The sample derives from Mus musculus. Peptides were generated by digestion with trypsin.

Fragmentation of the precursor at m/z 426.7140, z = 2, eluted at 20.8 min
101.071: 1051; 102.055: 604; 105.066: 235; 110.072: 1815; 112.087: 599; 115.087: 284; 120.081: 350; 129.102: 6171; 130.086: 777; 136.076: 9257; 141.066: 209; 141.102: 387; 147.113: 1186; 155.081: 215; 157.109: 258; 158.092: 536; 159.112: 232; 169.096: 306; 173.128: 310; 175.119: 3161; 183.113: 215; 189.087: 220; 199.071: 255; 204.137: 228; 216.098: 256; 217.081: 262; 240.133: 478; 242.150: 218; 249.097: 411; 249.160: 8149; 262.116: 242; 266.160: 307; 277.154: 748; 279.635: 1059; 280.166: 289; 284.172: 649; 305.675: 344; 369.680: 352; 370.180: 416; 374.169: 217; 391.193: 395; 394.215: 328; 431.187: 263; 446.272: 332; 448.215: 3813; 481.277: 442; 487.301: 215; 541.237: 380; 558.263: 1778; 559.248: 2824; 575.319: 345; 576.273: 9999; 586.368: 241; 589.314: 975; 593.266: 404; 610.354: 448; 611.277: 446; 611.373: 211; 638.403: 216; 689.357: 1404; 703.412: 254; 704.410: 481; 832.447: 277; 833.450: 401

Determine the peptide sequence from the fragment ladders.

Neutral precursor mass: 851.413 Da, from m/z 426.7140 at charge 2+.

y-ion ladder, read starting at the C-terminus, from H2O plus a proton (19.018):
y1 175.119: +156.101 = R
y3 391.193: +216.074 = possibly D + T, or E + S
y4 448.215: +57.022 = G
y5 576.273: +128.058 = Q
y6 689.357: +113.084 = L/I
MH+ exceeds the last y ion by 163.06, corresponding to Y

That gives YLQG<216.074>R; these steps do not settle the rest. Leu and Ile weigh the same, so both are written L.

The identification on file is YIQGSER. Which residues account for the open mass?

SE accounts for the 216.074 gap (calc. 216.075).
Whole peptide: calculated 851.414 Da, measured 851.413.

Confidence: 0.98
Peak assignments: imm. Q = 101.071 | imm. E = 102.055 | imm. R-NH3 = 112.087 | imm. Y = 136.076 | y1-H2O = 157.109 | y1-NH3 = 158.092 | y1 = 175.119 | internal SE-CO = 189.087 | internal SE-H2O = 199.071 | y4-NH3^2+ = 216.098 | internal SE = 217.081 | internal IQ = 242.150 | a2 = 249.160 | b2 = 277.154 | y5-H2O^2+ = 279.635 | y3-NH3 = 374.169 | y3 = 391.193 | y4-NH3 = 431.187 | y4 = 448.215 | y5-H2O = 558.263 | y5-NH3 = 559.248 | y5 = 576.273 | y6 = 689.357